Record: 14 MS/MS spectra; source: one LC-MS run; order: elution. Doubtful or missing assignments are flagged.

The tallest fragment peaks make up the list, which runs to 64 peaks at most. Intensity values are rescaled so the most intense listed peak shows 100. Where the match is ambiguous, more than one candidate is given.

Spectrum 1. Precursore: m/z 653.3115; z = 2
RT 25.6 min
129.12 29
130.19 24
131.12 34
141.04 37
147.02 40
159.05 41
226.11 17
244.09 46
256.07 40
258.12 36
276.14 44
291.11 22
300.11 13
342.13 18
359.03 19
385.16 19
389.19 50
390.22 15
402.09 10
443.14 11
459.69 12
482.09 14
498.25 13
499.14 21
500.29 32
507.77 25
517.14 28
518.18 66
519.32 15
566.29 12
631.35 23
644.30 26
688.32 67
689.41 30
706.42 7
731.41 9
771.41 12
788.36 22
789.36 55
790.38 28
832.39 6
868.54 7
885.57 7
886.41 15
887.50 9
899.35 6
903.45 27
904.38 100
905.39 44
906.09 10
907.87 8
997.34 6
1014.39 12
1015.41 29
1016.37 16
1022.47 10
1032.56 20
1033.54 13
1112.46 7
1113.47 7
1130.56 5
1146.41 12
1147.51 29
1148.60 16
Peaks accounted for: 147.02 (y1 +K) | 276.14 (y2 +E) | 389.19 (y3 +L) | 518.18 (y4 +Q[Deamidated]) | 631.35 (y5 +I) | 688.32 (y6 +G) | 789.36 (y7 +T) | 904.38 (y8 +D) | 1032.56 (y9 +Q) | 1147.51 (y10 +D) | 159.05 (b2 +GT) | 402.09 (b4 +DQ) | 517.14 (b5 +D) | 788.36 (b8 +TGI) | 129.12 (y1-H2O) | 258.12 (y2-H2O) | 771.41 (y7-H2O) | 886.41 (y8-H2O) | 1015.41 (y9-NH3) | 1130.56 (y10-NH3) | 141.04 (b2-H2O) | 256.07 (b3-H2O) | 385.16 (b4-NH3) | 499.14 (b5-H2O) | 899.35 (b9-H2O) | 131.12 (a2) | 644.30 (parent-H2O++) | 390.22 (y3 isotope) | 519.32 (y4 isotope) | 689.41 (y6 isotope) | 790.38 (y7 isotope) | 887.50 (y8-H2O isotope) | 905.39 (y8 isotope) | 1016.37 (y9-NH3 isotope) | 1033.54 (y9 isotope) | 1148.60 (y10 isotope)
Likeliest peptide: GTDQDTGIQ[Deamidated]LEK
Confidence: very high, 98%
Monoisotopic mass: 1304.6096 Da
Intensity explained: 73%

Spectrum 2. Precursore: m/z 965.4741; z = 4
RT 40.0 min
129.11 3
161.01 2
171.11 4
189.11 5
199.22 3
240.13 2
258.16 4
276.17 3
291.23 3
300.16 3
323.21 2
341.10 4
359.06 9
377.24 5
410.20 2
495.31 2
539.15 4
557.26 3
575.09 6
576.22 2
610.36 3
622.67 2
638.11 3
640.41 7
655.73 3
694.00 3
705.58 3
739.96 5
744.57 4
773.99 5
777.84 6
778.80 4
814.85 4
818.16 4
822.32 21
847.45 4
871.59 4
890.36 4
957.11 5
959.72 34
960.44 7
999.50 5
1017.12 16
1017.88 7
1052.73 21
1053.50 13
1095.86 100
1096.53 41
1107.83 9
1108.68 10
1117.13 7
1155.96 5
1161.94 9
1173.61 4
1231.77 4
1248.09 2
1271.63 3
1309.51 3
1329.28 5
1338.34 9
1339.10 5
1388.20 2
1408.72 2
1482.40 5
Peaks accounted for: 291.23 (y3 +GSK) | 1271.63 (y12) | 1408.72 (y13 +H) | 959.72 (y18++) | 1017.12 (y19++ +N[Deamidated]) | 1052.73 (y20++ +A) | 1309.51 (y25++) | 1338.34 (y26++ +G) | 1095.86 (y32+++) | 1161.94 (y34+++ +PT) | 189.11 (b2 +TS) | 276.17 (b3 +S) | 377.24 (b4 +T) | 575.09 (b6 +PT) | 129.11 (y1-H2O) | 171.11 (b2-H2O) | 359.06 (b4-H2O) | 557.26 (b6-H2O) | 161.01 (a2) | 576.22 (b6 isotope)
Likeliest peptide: TSSTPTPPQSTVGSAEVQAN[Deamidated]GESVHHVTVVVRPDDGSK
Confidence: low, 40%
Runners-up: something else, low, 60%

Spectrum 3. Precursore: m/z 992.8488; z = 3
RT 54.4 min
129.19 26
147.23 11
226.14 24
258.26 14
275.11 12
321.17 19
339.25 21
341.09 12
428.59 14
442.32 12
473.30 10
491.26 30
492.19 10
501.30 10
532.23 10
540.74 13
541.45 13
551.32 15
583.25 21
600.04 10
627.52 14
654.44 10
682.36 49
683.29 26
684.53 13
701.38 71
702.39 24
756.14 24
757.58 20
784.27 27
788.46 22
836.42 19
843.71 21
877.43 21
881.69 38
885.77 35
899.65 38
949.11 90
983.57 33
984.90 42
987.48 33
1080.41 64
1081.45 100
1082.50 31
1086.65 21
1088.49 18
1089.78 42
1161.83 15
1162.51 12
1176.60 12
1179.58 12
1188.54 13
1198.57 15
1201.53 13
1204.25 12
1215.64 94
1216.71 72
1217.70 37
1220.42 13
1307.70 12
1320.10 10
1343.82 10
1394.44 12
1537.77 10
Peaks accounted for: 147.23 (y1 +K) | 275.11 (y2 +Q) | 491.26 (y4 +SE) | 701.38 (y6 +PI) | 983.57 (y8 +TT[Phospho]) | 1080.41 (y9 +P) | 540.74 (y9++) | 1179.58 (y10 +V) | 881.69 (y15++) | 1320.10 (y23++) | 226.14 (b2 +KP) | 339.25 (b3 +L) | 551.32 (b5 +PD) | 1086.65 (b10) | 1215.64 (b11 +E) | 899.65 (b16++) | 949.11 (b17++ +V) | 473.30 (y4-H2O) | 1162.51 (y10-NH3) | 541.45 (y10-H3PO4++) | 321.17 (b3-H2O) | 1198.57 (b11-NH3) | 1089.78 (b20-H3PO4++) | 492.19 (y4 isotope) | 702.39 (y6 isotope) | 1216.71 (b11 isotope)
Likeliest peptide: KPLPDHVSIVEPKDEIVPTT[Phospho]PISEQK
Confidence: high, 90%
Runners-up: KPLPDHVSIVEPKDEIVPT[Phospho]TPISEQK, very low, 5%
These differ only in where the modification sits.
Monoisotopic mass: 2975.5257 Da
Intensity explained: 50%

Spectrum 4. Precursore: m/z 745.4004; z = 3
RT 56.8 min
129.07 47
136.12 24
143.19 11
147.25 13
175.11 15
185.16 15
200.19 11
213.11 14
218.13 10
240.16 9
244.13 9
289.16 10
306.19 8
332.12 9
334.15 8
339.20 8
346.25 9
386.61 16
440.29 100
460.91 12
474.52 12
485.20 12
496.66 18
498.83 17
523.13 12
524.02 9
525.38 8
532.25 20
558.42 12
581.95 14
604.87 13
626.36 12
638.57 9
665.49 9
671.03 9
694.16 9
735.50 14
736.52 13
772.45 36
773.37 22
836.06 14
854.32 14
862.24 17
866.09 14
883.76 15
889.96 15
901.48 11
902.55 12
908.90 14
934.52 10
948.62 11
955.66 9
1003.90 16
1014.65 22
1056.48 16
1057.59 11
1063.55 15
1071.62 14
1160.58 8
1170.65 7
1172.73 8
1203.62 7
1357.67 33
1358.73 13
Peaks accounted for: 147.25 (y1 +K) | 218.13 (y2 +A) | 772.45 (y7) | 901.48 (y8 +E) | 1014.65 (y9 +L) | 1071.62 (y10 +G) | 1170.65 (y11 +V) | 1003.90 (y19++) | 1063.55 (b10) | 532.25 (b10++) | 581.95 (b11++ +V) | 129.07 (y1-H2O) | 339.20 (b3-NH3) | 440.29 (b4-NH3) | 200.19 (a2 or y2-H2O) | 773.37 (y7 isotope)
Likeliest peptide: QVQTDHIVAAVGLEPNTELAK with an M+1 precursor
Confidence: very high, 98%
Monoisotopic mass: 2232.1750 Da
Intensity explained: 38%
Protein: Apoptosis-inducing factor 1, mitochondrial (aifm1.L, A0A1L8F6P6)
Species: Xenopus laevis

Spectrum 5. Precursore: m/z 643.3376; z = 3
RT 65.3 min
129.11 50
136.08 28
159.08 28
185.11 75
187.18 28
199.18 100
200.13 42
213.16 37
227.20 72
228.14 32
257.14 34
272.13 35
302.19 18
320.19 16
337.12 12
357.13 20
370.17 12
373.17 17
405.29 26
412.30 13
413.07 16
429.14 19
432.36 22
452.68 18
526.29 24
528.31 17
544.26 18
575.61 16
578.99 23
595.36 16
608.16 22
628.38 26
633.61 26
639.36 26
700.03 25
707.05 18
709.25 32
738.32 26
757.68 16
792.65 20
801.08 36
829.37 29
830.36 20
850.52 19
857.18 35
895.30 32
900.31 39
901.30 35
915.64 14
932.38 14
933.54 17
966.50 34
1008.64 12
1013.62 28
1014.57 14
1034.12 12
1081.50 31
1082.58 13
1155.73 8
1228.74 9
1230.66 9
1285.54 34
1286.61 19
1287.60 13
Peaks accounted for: 432.36 (y3 +KER) | 595.36 (y4 +Y) | 709.25 (y5 +N) | 966.50 (y8 +SAV) | 1081.50 (y9 +D) | 1228.74 (y10 +F) | 1285.54 (y11 +G) | 700.03 (y12++ +L) | 757.68 (y13++ +D) | 801.08 (y14++ +S) | 850.52 (y15++ +V) | 227.20 (b2 +LL) | 413.07 (b4 +VS) | 528.31 (b5 +D) | 199.18 (a2) | 136.08 (Y immonium) | 1082.58 (y9 isotope) | 1286.61 (y11 isotope)
Likeliest peptide: LLVSDLGFDSAVNYKER with an M+2 precursor
Confidence: very high, 99%
Monoisotopic mass: 1924.9894 Da
Intensity explained: 33%
Protein: Prostaglandin reductase 2 (ptgr2.S, Q5HZQ6)
Species: Xenopus laevis

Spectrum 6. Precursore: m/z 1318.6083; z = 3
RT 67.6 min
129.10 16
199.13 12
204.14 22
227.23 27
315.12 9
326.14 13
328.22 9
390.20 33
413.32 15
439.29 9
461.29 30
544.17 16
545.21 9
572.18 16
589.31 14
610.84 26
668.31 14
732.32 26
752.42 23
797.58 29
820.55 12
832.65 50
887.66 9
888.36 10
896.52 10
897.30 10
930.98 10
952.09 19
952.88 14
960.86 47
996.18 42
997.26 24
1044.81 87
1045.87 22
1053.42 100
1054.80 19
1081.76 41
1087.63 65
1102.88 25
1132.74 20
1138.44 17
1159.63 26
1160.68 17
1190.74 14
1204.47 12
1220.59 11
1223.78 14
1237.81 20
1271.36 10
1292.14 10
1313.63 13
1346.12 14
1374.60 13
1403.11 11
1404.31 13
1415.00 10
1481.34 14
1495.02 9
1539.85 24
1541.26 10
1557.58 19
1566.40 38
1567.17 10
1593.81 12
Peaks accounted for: 204.14 (y2 +GK) | 390.20 (y4 +GE) | 461.29 (y5 +A) | 589.31 (y6 +Q) | 752.42 (y7 +Y) | 1220.59 (y11) | 610.84 (y11++) | 832.65 (y15++) | 896.52 (y16++ +Q) | 960.86 (y17++ +Q) | 996.18 (y18++ +A) | 1053.42 (y19++ +N) | 1102.88 (y20++ +V) | 1159.63 (y21++ +N) | 1223.78 (y22++ +Q) | 1566.40 (y28++) | 1044.81 (y28+++) | 1087.63 (y29+++ +Q) | 227.23 (b2 +LL) | 326.14 (b3 +V) | 413.32 (b4 +S) | 129.10 (y1-H2O) | 315.12 (y3-H2O) | 199.13 (a2) | 1403.11 (b25++ or y25++)
Likeliest peptide: LLVSMC[Trioxidation]QGNRDENQNVNAQQAEQDAQRLYQAGEGK
Confidence: high, 85%
Runners-up: something else, very low, 15%
Monoisotopic mass: 3952.8028 Da
Intensity explained: 56%
Protein: Annexin (anxa7.L, Q6DCF9)
Species: Xenopus laevis

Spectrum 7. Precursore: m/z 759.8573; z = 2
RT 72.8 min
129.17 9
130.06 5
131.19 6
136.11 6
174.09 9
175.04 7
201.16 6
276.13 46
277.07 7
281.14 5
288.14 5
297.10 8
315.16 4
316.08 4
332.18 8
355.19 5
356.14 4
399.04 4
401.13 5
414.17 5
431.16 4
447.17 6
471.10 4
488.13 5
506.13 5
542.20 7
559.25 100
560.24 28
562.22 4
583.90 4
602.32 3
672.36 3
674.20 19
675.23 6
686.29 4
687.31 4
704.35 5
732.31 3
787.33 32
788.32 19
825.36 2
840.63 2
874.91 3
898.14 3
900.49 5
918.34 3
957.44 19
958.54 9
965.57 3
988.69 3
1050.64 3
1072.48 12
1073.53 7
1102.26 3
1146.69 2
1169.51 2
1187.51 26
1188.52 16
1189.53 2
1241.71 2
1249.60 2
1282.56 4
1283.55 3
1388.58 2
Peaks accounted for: 175.04 (y1 +R) | 276.13 (y2 +T) | 559.25 (y5 +PAD) | 674.20 (y6 +D) | 787.33 (y7 +I) | 900.49 (y8 +I) | 957.44 (y9 +G) | 1072.48 (y10 +D) | 1187.51 (y11 +D) | 332.18 (b2 +LW[Dioxidation]) | 447.17 (b3 +D) | 562.22 (b4 +D) | 732.31 (b6 +GI) | 542.20 (y5-NH3) | 1169.51 (y11-H2O) | 1388.58 (y12-NH3) | 704.35 (a6) | 560.24 (y5 isotope) | 675.23 (y6 isotope) | 788.32 (y7 isotope) | 958.54 (y9 isotope) | 1073.53 (y10 isotope) | 1188.52 (y11 isotope)
Likeliest peptide: LW[Dioxidation]DDGIIDPADTR
Confidence: high, 85%
Runners-up: something else, very low, 15%
Monoisotopic mass: 1517.6998 Da
Intensity explained: 69%

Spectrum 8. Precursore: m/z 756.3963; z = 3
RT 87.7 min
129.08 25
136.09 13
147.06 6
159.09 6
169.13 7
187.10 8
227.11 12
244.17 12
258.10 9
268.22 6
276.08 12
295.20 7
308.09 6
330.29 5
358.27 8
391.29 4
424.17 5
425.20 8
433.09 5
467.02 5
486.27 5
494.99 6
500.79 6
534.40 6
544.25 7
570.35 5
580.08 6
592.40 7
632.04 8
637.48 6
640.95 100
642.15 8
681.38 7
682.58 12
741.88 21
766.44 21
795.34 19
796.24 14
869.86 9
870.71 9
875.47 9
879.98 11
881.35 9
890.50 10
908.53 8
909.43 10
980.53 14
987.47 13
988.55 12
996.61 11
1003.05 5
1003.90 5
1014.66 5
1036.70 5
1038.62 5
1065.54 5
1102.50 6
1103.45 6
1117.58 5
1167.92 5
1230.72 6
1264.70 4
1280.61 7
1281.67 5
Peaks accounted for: 147.06 (y1 +K) | 276.08 (y2 +E) | 391.29 (y3 +D) | 987.47 (y8) | 1102.50 (y9 +D) | 1230.72 (y10 +Q) | 433.09 (b3 +RFE) | 534.40 (b4 +T) | 681.38 (b5 +F) | 795.34 (b6 +N) | 258.10 (y2-H2O) | 486.27 (y4-H2O) | 890.50 (b7-H2O) | 129.08 (a1 or y1-H2O)
Likeliest peptide: RFETFNIQQDIEKLLDEK with an M+1 precursor
Confidence: high, 90%
Monoisotopic mass: 2265.1641 Da
Intensity explained: 21%
Protein: Glutathione peroxidase (gpx1.L, A0A8J0Q3V1)
Species: Xenopus laevis

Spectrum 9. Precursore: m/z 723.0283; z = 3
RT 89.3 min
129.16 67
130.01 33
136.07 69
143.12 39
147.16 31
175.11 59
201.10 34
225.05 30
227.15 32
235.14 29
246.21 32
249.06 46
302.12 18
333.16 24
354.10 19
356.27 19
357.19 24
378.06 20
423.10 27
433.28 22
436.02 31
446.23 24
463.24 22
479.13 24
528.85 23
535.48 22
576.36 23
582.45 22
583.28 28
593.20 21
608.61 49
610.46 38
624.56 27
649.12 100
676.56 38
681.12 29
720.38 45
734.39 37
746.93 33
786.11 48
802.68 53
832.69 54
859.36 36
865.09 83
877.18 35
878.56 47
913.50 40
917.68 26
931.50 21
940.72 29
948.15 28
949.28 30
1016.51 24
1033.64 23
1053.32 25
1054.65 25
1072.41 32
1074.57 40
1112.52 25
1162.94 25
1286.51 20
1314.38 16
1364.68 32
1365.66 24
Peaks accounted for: 147.16 (y1 +K) | 333.16 (y2 +W) | 436.02 (y3 +C) | 583.28 (y4 +F) | 720.38 (y5 +H) | 1033.64 (y8 +SLI) | 1364.68 (y11 +TDD) | 746.93 (y12++ +Q) | 949.28 (y15++ +YIQ) | 433.28 (b4) | 917.68 (b16++) | 129.16 (y1-H2O) | 1016.51 (y8-NH3) | 143.12 (a2) | 136.07 (Y immonium) | 1365.66 (y11 isotope)
Likeliest peptide: GLVYIQQTDDSLIHFCWK with an M+1 precursor
Confidence: very high, 99%
Monoisotopic mass: 2165.0616 Da
Intensity explained: 25%

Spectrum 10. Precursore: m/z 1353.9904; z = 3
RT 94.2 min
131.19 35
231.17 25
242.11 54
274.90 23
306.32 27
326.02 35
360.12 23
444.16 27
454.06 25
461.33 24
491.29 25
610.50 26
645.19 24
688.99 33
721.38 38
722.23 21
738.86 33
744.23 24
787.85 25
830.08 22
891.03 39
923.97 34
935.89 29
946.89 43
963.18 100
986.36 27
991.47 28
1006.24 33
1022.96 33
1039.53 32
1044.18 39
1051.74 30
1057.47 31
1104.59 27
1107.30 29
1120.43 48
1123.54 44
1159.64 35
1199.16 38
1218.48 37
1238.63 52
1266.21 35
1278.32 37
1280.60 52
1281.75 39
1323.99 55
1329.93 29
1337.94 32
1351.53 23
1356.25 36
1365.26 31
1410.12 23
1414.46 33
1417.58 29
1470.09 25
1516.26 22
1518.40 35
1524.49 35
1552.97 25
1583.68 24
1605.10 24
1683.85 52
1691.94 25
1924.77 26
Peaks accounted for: 274.90 (y2 +KK) | 461.33 (y4 +SV) | 231.17 (y4++) | 1039.53 (y8) | 1280.60 (y11 +AGI) | 1583.68 (y14 +SSE) | 1924.77 (y17 +PMI) | 963.18 (y17++) | 1605.10 (y30++) | 242.11 (b2 +LQ) | 1123.54 (b10) | 1238.63 (b23++) | 935.89 (y26-H2O+++) | 454.06 (b4-H2O) | 1218.48 (b11-H2O) | 444.16 (y4-NH3 or a4) | 1107.30 (y31-H2O+++ or b21-H2O++) | 1281.75 (y11 isotope)
Likeliest peptide: LQTEYSESGQLIGVDLNTGEPMISSEAGIWDNYSVKK with an M+1 precursor
Confidence: moderate, 65%
Runners-up: LQTEYSESGQLIGVDLN[Deamidated]TGEPMISSEAGIWDNYSVKK, very low, 25%
Either deamidation, or the instrument picked a heavier isotope.
Protein: Chaperonin containing TCP1 subunit 6A S homeolog (cct6a.S, Q6GMA6)
Species: Xenopus laevis

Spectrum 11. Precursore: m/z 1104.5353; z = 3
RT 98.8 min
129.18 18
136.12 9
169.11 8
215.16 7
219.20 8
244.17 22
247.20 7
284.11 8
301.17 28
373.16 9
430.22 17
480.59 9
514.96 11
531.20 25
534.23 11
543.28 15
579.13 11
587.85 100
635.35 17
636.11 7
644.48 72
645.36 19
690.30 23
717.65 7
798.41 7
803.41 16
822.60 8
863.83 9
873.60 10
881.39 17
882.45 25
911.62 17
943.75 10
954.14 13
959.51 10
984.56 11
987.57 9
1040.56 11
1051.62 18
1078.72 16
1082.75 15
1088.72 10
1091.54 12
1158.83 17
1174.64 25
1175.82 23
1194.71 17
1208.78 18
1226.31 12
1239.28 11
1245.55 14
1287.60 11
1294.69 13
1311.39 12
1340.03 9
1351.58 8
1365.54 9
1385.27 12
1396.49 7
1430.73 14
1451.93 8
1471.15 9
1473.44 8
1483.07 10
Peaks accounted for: 244.17 (y2 +PK) | 301.17 (y3 +G) | 430.22 (y4 +E) | 543.28 (y5 +L) | 690.30 (y6 +F) | 803.41 (y7 +L) | 959.51 (y8 +R) | 1174.64 (y10 +NT) | 587.85 (y10++) | 1287.60 (y11 +L) | 644.48 (y11++) | 882.45 (y15++) | 984.56 (y17++ +FG) | 247.20 (b2 +VF) | 1385.27 (b23++) | 129.18 (y1-H2O) | 284.11 (y3-NH3) | 219.20 (a2) | 136.12 (Y immonium) | 1175.82 (y10 isotope)
Likeliest peptide: VFEEYKDFGTQFGPVEC[Trioxidation]LNTRLFLEGPK
Confidence: high, 85%
Runners-up: something else, very low, 15%
Monoisotopic mass: 3310.5856 Da
Intensity explained: 47%
Protein: Pyruvate carboxylase (pc.L, A0A974D4L2)
Species: Xenopus laevis

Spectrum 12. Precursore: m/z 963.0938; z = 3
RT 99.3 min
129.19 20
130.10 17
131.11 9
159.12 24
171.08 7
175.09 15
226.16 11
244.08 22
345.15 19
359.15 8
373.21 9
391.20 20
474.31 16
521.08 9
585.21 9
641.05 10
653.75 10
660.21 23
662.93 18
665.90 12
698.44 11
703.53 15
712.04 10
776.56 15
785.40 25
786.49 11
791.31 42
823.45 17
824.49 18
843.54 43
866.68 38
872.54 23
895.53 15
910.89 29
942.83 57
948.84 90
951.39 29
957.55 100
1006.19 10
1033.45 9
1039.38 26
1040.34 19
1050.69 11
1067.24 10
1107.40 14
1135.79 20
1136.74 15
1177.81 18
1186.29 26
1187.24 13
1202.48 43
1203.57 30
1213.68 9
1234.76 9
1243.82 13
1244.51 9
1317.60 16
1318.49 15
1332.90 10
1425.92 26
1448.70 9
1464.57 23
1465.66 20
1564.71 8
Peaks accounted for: none made
Likeliest peptide: no reliable match

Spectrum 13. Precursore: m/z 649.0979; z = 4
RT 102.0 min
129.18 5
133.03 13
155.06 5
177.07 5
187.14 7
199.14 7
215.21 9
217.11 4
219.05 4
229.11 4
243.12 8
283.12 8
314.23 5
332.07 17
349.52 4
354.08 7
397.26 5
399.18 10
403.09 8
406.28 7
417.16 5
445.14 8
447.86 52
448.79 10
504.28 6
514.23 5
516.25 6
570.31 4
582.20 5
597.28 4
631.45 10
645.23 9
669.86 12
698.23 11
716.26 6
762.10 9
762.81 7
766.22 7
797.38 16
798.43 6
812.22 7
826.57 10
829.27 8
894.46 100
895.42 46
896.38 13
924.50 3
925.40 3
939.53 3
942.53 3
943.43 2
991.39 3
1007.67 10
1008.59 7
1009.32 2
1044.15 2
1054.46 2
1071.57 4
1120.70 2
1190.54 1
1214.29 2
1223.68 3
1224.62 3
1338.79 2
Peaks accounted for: 797.38 (y7) | 894.46 (y8 +P) | 447.86 (y8++) | 1007.67 (y9 +I) | 504.28 (y9++) | 1120.70 (y10 +I) | 1223.68 (y11 +C) | 1338.79 (y12 +D) | 669.86 (y12++) | 762.10 (y14++ +AL) | 826.57 (y15++ +E) | 939.53 (y17++ +LL) | 187.14 (b2 +EG) | 516.25 (b6) | 716.26 (b8 +VT) | 829.27 (b9 +L) | 942.53 (b10 +L) | 1071.57 (b11 +E) | 283.12 (b3-H2O) | 354.08 (b4-H2O) | 597.28 (b7-H2O) | 698.23 (b8-H2O) | 924.50 (b10-H2O) | 925.40 (b10-NH3) | 1054.46 (b11-NH3) | 399.18 (y4-NH3 or y7++) | 798.43 (y7 isotope) | 895.42 (y8 isotope) | 1008.59 (y9 isotope)
Likeliest peptide: EGNASGVTLLEALDCIIPPQRPTAK
Confidence: very high, 99%
Monoisotopic mass: 2592.3581 Da
Intensity explained: 63%
Protein: Elongation factor 1-alpha, oocyte form (eef1ao, P17507)
Species: Xenopus laevis

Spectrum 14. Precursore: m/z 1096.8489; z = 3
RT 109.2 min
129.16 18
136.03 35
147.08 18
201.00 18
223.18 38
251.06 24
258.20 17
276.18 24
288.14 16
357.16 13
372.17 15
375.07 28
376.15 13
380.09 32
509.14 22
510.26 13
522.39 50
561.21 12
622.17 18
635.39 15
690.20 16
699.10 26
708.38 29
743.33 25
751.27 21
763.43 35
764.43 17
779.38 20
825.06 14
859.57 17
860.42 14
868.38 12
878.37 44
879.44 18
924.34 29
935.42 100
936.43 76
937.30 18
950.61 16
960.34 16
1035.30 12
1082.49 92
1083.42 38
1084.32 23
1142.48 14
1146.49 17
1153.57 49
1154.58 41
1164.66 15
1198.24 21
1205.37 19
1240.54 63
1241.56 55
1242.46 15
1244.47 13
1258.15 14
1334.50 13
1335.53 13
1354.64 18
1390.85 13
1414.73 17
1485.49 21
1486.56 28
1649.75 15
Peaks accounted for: 147.08 (y1 +K) | 276.18 (y2 +E) | 375.07 (y3 +V) | 522.39 (y4 +F) | 635.39 (y5 +L) | 763.43 (y7 +GA) | 878.37 (y8 +N[Deamidated]) | 935.42 (y9 +G) | 1082.49 (y10 +F) | 1153.57 (y11 +A) | 1240.54 (y12 +S) | 1205.37 (y22++) | 1334.50 (y24++ +EE) | 1390.85 (y25++ +L) | 251.06 (b2 +SY) | 380.09 (b3 +E) | 509.14 (b4 +E) | 622.17 (b5 +L) | 751.27 (b6 +E) | 1485.49 (b12) | 743.33 (b12++) | 825.06 (b13++ +Y) | 868.38 (b14++ +S) | 258.20 (y2-H2O) | 357.16 (y3-H2O) | 859.57 (b14-H2O++) | 223.18 (a2) | 924.34 (b15-NH3++ or b15-H2O++) | 136.03 (Y immonium) | 764.43 (y7 isotope) | 879.44 (y8 isotope) | 936.43 (y9 isotope) | 1083.42 (y10 isotope) | 1154.58 (y11 isotope) | 1241.56 (y12 isotope)
Likeliest peptide: SYEELEENYTRAYSEALSAFGN[Deamidated]GALFVEK
Confidence: high, 95%
Monoisotopic mass: 3287.5146 Da
Intensity explained: 70%

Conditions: The sample material stems from Xenopus laevis. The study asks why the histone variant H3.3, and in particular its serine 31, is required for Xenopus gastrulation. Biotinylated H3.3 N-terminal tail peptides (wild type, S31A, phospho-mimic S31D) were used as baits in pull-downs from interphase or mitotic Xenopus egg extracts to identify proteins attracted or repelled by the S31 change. Conditions of this sample: material: egg extract; extract: biotinylated H3.3 N-terminal tail peptide pull-down, streptavidin beads. The protein sample was treated with trypsin for digestion. Fragmentation was carried out by HCD, with Orbitrap Fusion as the instrument. Fragment m/z values are accurate only to about 0.5.